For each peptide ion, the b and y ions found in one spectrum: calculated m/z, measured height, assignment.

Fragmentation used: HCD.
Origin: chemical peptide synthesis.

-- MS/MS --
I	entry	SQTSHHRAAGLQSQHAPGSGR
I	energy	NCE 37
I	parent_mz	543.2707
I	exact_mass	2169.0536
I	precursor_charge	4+
# m/z | Intensität | Zuordnung
1274.635 | 2 | b12
745.366 | 23 | b14^2+
681.343 | 20 | y7
681.337 | 20 | b13^2+
652.328 | 12 | y19^3+
646.981 | 2 | b19^3+
637.821 | 12 | b12^2+
618.646 | 3 | y18^3+
573.792 | 7 | b11^2+
544.284 | 33 | y6
543.949 | 3 | y16^3+
542.933 | 5 | b15^3+
517.250 | 2 | b10^2+
488.739 | 2 | b9^2+
473.247 | 100 | y5
376.194 | 8 | y4
341.175 | 8 | y7^2+
319.172 | 2 | y3
317.146 | 3 | b3
237.127 | 12 | y5^2+
216.098 | 15 | b2
175.119 | 4 | y1

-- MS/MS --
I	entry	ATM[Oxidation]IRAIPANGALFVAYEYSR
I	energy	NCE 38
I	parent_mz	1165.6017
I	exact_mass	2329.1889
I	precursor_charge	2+
# m/z | Intensität | Zuordnung
1741.891 | 15 | y16
1670.854 | 9 | y15
1557.770 | 100 | y14
1460.717 | 11 | y13
1275.637 | 7 | y11
1218.615 | 7 | y10
1147.578 | 11 | y9
1006.042 | 18 | y18^2+
773.434 | 9 | b7
592.316 | 7 | b12^2+
425.214 | 21 | y3
262.151 | 8 | y2
175.119 | 28 | y1

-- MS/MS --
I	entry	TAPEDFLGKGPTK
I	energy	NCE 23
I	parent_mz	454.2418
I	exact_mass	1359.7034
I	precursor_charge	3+
# m/z | Intensität | Zuordnung
1091.573 | 1 | y10
962.531 | 2 | y9
847.504 | 1 | y8
700.435 | 1 | y7
630.335 | 3 | y12^2+
594.817 | 100 | y11^2+
587.351 | 3 | y6
546.290 | 3 | y10^2+
530.330 | 1 | y5
481.769 | 1 | y9^2+
424.255 | 1 | y8^2+
402.235 | 2 | y4
345.213 | 1 | y3
294.179 | 1 | y6^2+
270.145 | 1 | b3
173.092 | 16 | b2
147.113 | 1 | y1

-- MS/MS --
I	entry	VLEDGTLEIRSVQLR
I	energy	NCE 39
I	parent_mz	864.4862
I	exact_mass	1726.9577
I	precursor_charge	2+
# m/z | Intensität | Zuordnung
1213.642 | 5 | b11
693.889 | 7 | y12^2+
636.375 | 100 | y11^2+
602.362 | 24 | y5
515.330 | 5 | y4
436.277 | 37 | y7^2+
288.203 | 7 | y2
213.160 | 26 | b2
175.119 | 63 | y1

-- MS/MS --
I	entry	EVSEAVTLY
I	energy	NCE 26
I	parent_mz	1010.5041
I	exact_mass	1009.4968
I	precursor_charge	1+
# m/z | Intensität | Zuordnung
829.430 | 31 | b8
782.393 | 3 | y7
716.346 | 49 | b7
615.298 | 59 | b6
566.318 | 4 | y5
516.230 | 100 | b5
495.281 | 8 | y4
445.193 | 13 | b4
396.213 | 7 | y3
316.150 | 6 | b3
295.165 | 7 | y2
229.118 | 7 | b2
182.081 | 1 | y1

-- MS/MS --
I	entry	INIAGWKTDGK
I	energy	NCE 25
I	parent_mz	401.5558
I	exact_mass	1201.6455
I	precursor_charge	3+
# m/z | Intensität | Zuordnung
975.526 | 1 | y9
862.442 | 62 | y8
791.405 | 37 | y7
734.383 | 6 | y6
655.356 | 1 | b6
548.304 | 14 | y5
545.288 | 100 | y10^2+
500.267 | 1 | b9^2+
488.267 | 58 | y9^2+
469.277 | 1 | b5
431.725 | 58 | y8^2+
420.209 | 14 | y4
412.255 | 1 | b4
396.206 | 26 | y7^2+
367.695 | 3 | y6^2+
341.218 | 4 | b3
319.161 | 3 | y3
274.656 | 1 | y5^2+
228.134 | 58 | b2
210.608 | 1 | y4^2+
204.134 | 47 | y2
147.113 | 4 | y1

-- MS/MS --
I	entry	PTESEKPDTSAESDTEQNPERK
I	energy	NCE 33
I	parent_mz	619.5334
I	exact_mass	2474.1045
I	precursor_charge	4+
# m/z | Intensität | Zuordnung
1203.560 | 12 | y10
966.451 | 14 | y17^2+
902.403 | 40 | y16^2+
900.453 | 15 | y7
853.877 | 16 | y15^2+
796.363 | 37 | y14^2+
793.358 | 71 | y21^3+
788.336 | 35 | b15^2+
771.411 | 50 | y6
759.675 | 46 | y20^3+
745.840 | 28 | y13^2+
737.813 | 23 | b14^2+
716.661 | 24 | y19^3+
702.323 | 24 | y12^2+
666.805 | 31 | y11^2+
643.352 | 57 | y5
602.284 | 55 | y10^2+
601.938 | 15 | y16^3+
529.309 | 100 | y4
501.254 | 53 | y8^2+
450.730 | 9 | y7^2+
386.209 | 20 | y6^2+
322.180 | 17 | y5^2+
303.214 | 28 | y2
265.158 | 20 | y4^2+
199.108 | 37 | b2
147.113 | 33 | y1